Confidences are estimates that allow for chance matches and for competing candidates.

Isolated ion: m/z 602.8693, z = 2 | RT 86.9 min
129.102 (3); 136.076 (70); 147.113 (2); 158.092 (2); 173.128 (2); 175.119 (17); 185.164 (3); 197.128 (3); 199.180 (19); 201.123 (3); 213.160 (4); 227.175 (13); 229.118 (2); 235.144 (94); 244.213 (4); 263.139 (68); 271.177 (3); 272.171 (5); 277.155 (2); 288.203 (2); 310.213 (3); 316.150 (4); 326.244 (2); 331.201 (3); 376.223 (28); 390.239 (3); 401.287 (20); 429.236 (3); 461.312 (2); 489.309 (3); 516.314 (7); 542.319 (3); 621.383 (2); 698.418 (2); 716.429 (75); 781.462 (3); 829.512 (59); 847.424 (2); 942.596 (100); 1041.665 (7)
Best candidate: YVLLISDLLR (confident, 99%)
Monoisotopic mass: 1203.7227 Da
Precursor error: +1.1 ppm
Matched intensity: 94%
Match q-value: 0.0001
Protein: Rho guanine nucleotide exchange factor, putative (EHI_099690, C4M6H2)
Protein positions: 322-331
Organism: Entamoeba histolytica
Measured neutral mass: 1203.724 Da
Residues whose order the peaks leave open: I5-S6
Fragment ions:
129.102 (3) ?; 136.076 (70) imm. Y; 147.113 (2) ?; 158.092 (2) y1-NH3; 173.128 (2) int. IS-CO; 175.119 (17) y1; 185.164 (3) int. VL-CO; 197.128 (3) ?; 199.180 (19) int. LL-CO; 201.123 (3) int. IS; 213.160 (4) int. VL; 227.175 (13) int. LL; 229.118 (2) int. DL; 235.144 (94) a2; 244.213 (4) ?; 263.139 (68) b2; 271.177 (3) y2-NH3; 272.171 (5) ?; 277.155 (2) ?; 288.203 (2) y2; 310.213 (3) ?; 316.150 (4) int. ISD; 326.244 (2) int. VLL; 331.201 (3) ?; 376.223 (28) b3; 390.239 (3) ?; 401.287 (20) y3; 429.236 (3) int. LISD; 461.312 (2) a4; 489.309 (3) b4; 516.314 (7) y4; 542.319 (3) ?; 621.383 (2) ?; 698.418 (2) y6-H2O; 716.429 (75) y6; 781.462 (3) ?; 829.512 (59) y7; 847.424 (2) ?; 942.596 (100) y8; 1041.665 (7) y9

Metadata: Taxonomy: Entamoeba histolytica HM-1:IMSS. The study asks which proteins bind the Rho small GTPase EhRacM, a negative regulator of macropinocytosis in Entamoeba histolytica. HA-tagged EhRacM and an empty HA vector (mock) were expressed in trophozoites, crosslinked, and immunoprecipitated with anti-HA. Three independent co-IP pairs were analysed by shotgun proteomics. The sample: strain: HM-1:IMSS; material: trophozoites; genotype: empty vector (pEhEx-HA mock); treatment: DSP crosslinking; medium: BIS medium; extract: anti-HA co-immunoprecipitation eluate. The proteins were cleaved with trypsin. Mass spectrometer: Orbitrap Fusion Lumos.